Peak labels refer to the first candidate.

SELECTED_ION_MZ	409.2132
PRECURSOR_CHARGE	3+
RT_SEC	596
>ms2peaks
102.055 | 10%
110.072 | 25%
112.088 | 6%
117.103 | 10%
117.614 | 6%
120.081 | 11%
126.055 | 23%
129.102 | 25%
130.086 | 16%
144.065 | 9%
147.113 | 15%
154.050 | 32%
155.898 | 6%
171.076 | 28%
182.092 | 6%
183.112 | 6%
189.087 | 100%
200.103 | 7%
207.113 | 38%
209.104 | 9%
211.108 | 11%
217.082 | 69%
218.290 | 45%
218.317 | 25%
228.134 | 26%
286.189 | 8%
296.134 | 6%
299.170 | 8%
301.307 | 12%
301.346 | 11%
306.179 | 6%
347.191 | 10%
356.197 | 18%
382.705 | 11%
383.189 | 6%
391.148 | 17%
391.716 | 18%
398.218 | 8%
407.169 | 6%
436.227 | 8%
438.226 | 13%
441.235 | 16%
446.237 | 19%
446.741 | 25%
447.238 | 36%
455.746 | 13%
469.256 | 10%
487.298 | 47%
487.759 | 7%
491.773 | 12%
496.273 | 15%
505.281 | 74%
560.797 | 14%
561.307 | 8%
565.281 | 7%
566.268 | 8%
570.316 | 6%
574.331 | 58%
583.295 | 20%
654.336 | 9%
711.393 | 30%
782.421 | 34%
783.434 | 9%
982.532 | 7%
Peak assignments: 102.055 -> immonium E, 110.072 -> immonium H, 112.088 -> immonium R-NH3, 129.102 -> y1-H2O, 130.086 -> y1-NH3, 147.113 -> y1, 189.087 -> a2, 200.103 -> internal QA, 209.104 -> internal AH, 217.082 -> b2, 228.134 -> internal VQ, 286.189 -> y2-NH3, 296.134 -> internal AHS, 299.170 -> internal VQA, 347.191 -> y6-H2O++, 356.197 -> y6++, 391.716 -> y7++, 436.227 -> internal VQAH, 446.741 -> y8-H2O++, 447.238 -> y8-NH3++, 455.746 -> y8++, 487.298 -> y4, 496.273 -> y9-H2O++, 505.281 -> y9++, 560.797 -> y10-H2O++, 574.331 -> y5, 711.393 -> y6, 782.421 -> y7
Match: SEVQAHSPSRK - 0.99
Molecular formula: C50H84N18O18 | Bonds covered: 7 of 10 | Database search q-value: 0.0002 | Protein: Microtubule-associated protein 2 (Map2, P20357) | Residues: 1479-1489

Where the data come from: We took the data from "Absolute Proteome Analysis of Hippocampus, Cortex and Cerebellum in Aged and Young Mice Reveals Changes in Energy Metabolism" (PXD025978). Species sampled: Mus musculus. Recorded for this sample: strain: C57BL/10J; extract: SDS lysate, MED FASP LysC and trypsin digest. Proteolytic enzyme: trypsin. Instrument used: Q Exactive HF. Fragmentation used: HCD.